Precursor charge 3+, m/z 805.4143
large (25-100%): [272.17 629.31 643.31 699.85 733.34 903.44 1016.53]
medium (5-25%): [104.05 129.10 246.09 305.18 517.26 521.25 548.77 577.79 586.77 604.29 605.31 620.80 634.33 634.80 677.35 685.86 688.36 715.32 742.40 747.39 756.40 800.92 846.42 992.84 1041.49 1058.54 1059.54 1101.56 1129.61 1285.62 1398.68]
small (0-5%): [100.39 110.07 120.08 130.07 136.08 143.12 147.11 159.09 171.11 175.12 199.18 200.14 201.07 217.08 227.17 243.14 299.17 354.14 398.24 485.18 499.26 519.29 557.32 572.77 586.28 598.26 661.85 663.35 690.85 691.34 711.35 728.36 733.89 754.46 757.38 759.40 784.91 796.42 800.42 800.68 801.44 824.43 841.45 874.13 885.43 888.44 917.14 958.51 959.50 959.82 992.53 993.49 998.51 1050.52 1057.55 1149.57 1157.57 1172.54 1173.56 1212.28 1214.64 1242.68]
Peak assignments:
  147.11 y1
  305.18 y3
  517.26 y5
  604.29 y6
  733.34 y7
  846.42 y8
  903.44 y9
  1016.53 y10
  1129.61 y11
  243.14 b2
  557.32 b4
  688.36 b5
  759.40 b6
  888.44 b7
  1172.54 b9
  586.77 b9^2
  1285.62 b10
  643.31 b10^2
  699.85 b11^2
  756.40 b12^2
  784.91 b13^2
  841.45 b14^2
  129.10 y1-H2O
  499.26 y5-H2O
  586.28 y6-H2O
  715.32 y7-H2O
  885.43 y9-H2O
  998.51 y10-H2O
  634.80 b10-NH3^2
  690.85 b11-H2O^2
  691.34 b11-NH3^2
  747.39 b12-H2O^2
  143.12 internal LG-CO
  171.11 internal LG
  199.18 internal LL-CO
  217.08 internal ES
  227.17 internal LL
  485.18 internal AEHM[Oxidation]
  104.05 immonium M
  110.07 immonium H
  159.09 immonium W
Best candidate: KNKWMAEHM[Oxidation]LLLGIESPDGTK
Probability correct: 0.50
Other possibilities: KNKWMAEH[Oxidation]MLLLGIESPDGTK [0.25]; KNKWM[Oxidation]AEHMLLLGIESPDGTK [0.20]
The peaks do not settle the modification site.
Protein's organism: Akkermansia muciniphila; Measured neutral mass: 2413.221 Da

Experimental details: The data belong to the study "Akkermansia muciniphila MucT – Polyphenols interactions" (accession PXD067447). The analysed material came from Akkermansia muciniphila ATCC BAA-835. For digestion, trypsin was used. The mass spectrometer used was Orbitrap Exploris 480, with HCD as the fragmentation method.